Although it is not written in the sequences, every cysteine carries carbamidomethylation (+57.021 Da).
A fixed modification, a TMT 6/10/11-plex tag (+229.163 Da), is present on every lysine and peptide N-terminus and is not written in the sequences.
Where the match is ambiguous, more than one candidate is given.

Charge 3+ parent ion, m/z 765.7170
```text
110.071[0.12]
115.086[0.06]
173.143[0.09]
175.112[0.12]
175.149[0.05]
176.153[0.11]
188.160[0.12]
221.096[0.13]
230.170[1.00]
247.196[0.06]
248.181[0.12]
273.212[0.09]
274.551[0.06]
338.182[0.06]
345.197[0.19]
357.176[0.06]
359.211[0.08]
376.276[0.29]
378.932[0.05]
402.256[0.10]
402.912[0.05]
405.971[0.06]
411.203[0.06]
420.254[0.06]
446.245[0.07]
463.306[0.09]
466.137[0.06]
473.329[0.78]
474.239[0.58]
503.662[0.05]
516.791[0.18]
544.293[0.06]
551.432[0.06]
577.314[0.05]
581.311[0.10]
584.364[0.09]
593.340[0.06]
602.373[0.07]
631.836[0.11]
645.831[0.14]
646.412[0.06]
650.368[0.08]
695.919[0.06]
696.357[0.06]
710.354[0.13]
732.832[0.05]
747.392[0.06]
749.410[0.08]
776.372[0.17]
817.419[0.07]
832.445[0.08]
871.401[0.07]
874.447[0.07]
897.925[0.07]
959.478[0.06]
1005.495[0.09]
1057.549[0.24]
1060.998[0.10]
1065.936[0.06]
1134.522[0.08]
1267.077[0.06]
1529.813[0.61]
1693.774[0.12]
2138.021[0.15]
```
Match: DTNKDEEECNEPK, almost certain
Bond coverage: 9 of 12
Species: Homo sapiens
Measured neutral mass: 2294.129 Da
Order taken from the database: N3-D5, C9-N10
Interpreted peaks:
230.170: tag ion
345.197: b1+
376.276: y1+
446.245: b2+
473.329: y2+
516.791: b5++
581.311: b6++
584.364: y3-H2O+
602.373: y3+
645.831: b7++
710.354: b8++
1005.495: y6+
1134.522: y7+
1693.774: b10+

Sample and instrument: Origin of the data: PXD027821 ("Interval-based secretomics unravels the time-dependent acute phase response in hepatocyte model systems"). This sample is of Homo sapiens origin. Sample conditions: material: secretome (cell culture supernatant). The proteins underwent trypsin digestion. These spectra were measured on Q Exactive.